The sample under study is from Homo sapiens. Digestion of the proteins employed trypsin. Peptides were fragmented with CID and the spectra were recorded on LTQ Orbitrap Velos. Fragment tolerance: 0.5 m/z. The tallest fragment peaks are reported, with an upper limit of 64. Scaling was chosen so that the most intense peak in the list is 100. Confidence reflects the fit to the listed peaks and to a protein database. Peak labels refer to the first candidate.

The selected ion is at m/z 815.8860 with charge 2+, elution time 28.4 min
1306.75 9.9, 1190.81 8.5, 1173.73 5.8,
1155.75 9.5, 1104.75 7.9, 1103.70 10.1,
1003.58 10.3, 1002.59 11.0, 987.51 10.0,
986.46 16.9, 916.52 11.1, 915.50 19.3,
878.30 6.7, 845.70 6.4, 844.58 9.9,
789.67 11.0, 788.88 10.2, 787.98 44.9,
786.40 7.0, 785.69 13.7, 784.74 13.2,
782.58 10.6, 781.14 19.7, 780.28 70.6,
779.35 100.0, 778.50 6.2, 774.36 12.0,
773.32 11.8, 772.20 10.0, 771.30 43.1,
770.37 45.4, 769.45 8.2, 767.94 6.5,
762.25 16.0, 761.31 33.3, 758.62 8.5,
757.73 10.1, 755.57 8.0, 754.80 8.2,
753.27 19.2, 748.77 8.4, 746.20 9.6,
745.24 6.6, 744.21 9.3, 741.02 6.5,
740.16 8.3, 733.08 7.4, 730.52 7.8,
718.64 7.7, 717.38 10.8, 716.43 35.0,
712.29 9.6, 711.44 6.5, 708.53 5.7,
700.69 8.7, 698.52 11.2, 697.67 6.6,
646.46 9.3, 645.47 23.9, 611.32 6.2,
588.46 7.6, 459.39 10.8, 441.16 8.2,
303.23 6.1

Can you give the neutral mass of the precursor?
The calculation (m/z − 1.00728) × 2 returns 1629.757 Da.

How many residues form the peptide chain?
The peptide has 16 residues.

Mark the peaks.
y2 at 303.23, y4 at 459.39, y5 at 588.46, y6 at 645.47, y8 at 844.58, y10 at 1002.59, y11 at 1103.70, y12 at 1190.81, b4 at 441.16, b10 at 986.46, y12-NH3 at 1173.73, b6-H2O at 611.32, b8-H2O at 769.45, y7-H2O or b7-H2O at 698.52, y7 or b7 at 716.43, y9 or b9 at 915.50, y6 13C at 646.46, y8 13C at 845.70, b10 13C at 987.51, y11 13C at 1104.75

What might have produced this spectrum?
DPLDSTSAQAGEGVQR (0.99)

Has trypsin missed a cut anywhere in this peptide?
None.

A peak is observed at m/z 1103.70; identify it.
The annotation at m/z 1103.70 is y11, which stands for the last 11 residues (TSAQAGEGVQR), charge 1+.

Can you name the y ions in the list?
y2, y4, y5, y6, y8, y10, y11 and y12.